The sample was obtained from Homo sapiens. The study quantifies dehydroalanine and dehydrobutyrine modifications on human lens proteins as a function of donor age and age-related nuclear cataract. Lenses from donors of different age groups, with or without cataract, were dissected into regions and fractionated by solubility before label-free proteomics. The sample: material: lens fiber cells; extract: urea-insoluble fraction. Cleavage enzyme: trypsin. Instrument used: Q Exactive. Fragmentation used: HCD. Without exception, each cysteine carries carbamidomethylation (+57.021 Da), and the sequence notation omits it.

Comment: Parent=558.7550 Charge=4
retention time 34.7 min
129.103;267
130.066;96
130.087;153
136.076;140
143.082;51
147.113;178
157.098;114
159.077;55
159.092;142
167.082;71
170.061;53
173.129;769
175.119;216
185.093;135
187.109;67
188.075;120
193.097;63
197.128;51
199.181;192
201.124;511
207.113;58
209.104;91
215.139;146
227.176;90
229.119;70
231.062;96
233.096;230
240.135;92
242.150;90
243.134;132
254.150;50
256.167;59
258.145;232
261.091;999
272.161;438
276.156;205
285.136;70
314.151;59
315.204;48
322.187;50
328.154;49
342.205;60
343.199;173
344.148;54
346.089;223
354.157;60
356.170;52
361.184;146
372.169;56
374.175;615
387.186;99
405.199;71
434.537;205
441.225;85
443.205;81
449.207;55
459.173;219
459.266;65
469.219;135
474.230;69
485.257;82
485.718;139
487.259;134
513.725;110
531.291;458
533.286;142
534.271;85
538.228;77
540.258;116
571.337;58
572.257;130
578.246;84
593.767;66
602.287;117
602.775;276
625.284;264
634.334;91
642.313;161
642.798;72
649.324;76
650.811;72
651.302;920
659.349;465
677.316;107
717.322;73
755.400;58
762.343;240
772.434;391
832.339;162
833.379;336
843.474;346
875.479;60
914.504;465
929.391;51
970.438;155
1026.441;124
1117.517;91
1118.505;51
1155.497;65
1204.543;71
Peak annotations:
- y1-H2O, 129.10
- y1-NH3, 130.09
- immonium Y, 136.08
- y1, 147.11
- a2, 233.10
- y2-H2O, 258.15
- b2, 261.09
- y2, 276.16
- internal IID, 342.21
- internal IDD, 344.15
- internal DDD, 346.09
- internal SFH-H2O, 354.16
- internal FHA, 356.17
- internal SFH, 372.17
- b3, 374.18
- y3-H2O, 387.19
- y3, 405.20
- y11+++, 434.54
- internal SFHA, 443.21
- internal IDDD, 459.17
- a4, 459.27
- internal PSFH, 469.22
- b4, 487.26
- internal PSFHA, 540.26
- y10-H2O++, 593.77
- b5, 602.29
- y10++, 602.78
- y5, 625.28
- y11++, 651.30
- internal PSFHAH, 677.32
- y6, 762.34
- b7, 832.34
- y7, 833.38
- y8, 970.44
- y9, 1117.52
- y10, 1204.54
ID: MEIIDDDVPSFHAHGYQ(+0.98)EK
Assignment confidence: almost certain
Runners-up: none found
Modified residues: deamidation on Q17
Calculated mass: 2230.9841 Da
Precursor error: +3.0 ppm
Intensity explained: 46%
Bonds covered: 15 of 18
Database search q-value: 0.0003
Source protein: Beta-crystallin B2 (CRYBB2, P43320)
Protein positions: 122-140
Organism: Homo sapiens
Order not shown by the fragments: M1-E2, G15-Y16